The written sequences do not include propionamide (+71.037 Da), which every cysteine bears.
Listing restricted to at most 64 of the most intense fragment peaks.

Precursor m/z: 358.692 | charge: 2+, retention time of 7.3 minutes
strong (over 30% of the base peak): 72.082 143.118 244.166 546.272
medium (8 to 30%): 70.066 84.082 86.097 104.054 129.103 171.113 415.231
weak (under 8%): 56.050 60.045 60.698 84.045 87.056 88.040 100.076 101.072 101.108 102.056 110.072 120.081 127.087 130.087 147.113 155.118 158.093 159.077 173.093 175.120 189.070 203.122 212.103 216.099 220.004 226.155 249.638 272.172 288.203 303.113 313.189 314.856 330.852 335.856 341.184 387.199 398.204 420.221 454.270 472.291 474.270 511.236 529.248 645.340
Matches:
#1 AVMGNPK (0.99)
Elemental formula: C30H53N9O9S; Monoisotopic mass: 715.3687 Da; Cleavages seen: 5 of 6; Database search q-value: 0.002; Observed mass: 715.369 Da; Peptide ends: one end was not made by the enzyme
Fragment annotation: y1 147.113 | y2 244.166 | y4 415.231 | y5 546.272 | y6 645.340 | b2 171.113 | y1-H2O 129.103 | y1-NH3 130.087 | y2-H2O 226.155 | y3-NH3 341.184 | y4-NH3 398.204 | y5-NH3 529.248 | a2 143.118 | MG internal 189.070 | NP internal 212.103 | MGN internal 303.113 | Imm-P 70.066 | Imm-V 72.082 | Imm-K-NH3 84.082 | Imm-N 87.056 | Imm-K 101.108 | Imm-M 104.054

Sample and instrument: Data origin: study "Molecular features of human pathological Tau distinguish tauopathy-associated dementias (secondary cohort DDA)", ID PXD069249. Species of origin: Homo sapiens. Sample details: material: brain tissue, Brodmann area 39; extract: sarkosyl-insoluble fraction; clinical group: Pick's disease. The proteins were cleaved with trypsin. Instrument: Q Exactive HF, HCD.